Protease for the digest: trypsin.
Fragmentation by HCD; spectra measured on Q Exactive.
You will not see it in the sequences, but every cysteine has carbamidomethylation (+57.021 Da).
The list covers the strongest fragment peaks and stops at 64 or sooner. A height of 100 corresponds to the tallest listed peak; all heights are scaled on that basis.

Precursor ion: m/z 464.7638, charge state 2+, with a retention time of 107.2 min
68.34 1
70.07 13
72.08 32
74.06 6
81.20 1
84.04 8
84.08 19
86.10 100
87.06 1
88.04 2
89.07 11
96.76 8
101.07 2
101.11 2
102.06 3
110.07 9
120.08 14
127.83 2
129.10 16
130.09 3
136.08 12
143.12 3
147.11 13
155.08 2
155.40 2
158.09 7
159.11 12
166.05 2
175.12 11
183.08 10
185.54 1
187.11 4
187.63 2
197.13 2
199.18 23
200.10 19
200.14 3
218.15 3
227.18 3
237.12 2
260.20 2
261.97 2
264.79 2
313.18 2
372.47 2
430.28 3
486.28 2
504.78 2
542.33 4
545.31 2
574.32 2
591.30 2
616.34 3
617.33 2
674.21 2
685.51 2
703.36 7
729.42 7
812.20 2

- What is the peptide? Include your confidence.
  AQLADALAR
Conf.: 99%
Alternatives: none

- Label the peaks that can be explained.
  84.04: Q-NH3 immonium, 86.10: L/I immonium, 88.04: D immonium, 101.07: Q immonium, 158.09: y1-NH3+, 175.12: y1+, 183.08: b2-NH3+, 200.10: b2+, 313.18: b3+, 430.28: y4+, 545.31: y5+, 616.34: y6+, 729.42: y7+